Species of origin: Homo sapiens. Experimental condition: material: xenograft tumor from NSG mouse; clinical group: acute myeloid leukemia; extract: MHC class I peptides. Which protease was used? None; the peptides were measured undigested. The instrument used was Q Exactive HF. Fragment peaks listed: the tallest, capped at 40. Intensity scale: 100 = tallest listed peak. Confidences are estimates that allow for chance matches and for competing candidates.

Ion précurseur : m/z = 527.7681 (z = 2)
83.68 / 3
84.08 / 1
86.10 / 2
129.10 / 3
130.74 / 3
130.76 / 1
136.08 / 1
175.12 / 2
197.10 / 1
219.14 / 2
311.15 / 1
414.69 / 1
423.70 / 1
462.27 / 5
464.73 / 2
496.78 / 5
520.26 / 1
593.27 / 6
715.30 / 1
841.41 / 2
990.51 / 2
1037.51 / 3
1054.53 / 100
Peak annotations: 175.12 y1+, 462.27 y4+, 841.41 y7+, 593.27 b5+, 197.10 b2-NH3+, 1054.53 prec+, 136.08 Imm-Y
Possible identities:
- GRYTDVSTR, fairly confident, 90%
Formula: C43H71N15O16
Error: +1.3 ppm
Bond coverage: 3 of 8
Observed mass: 1053.522 Da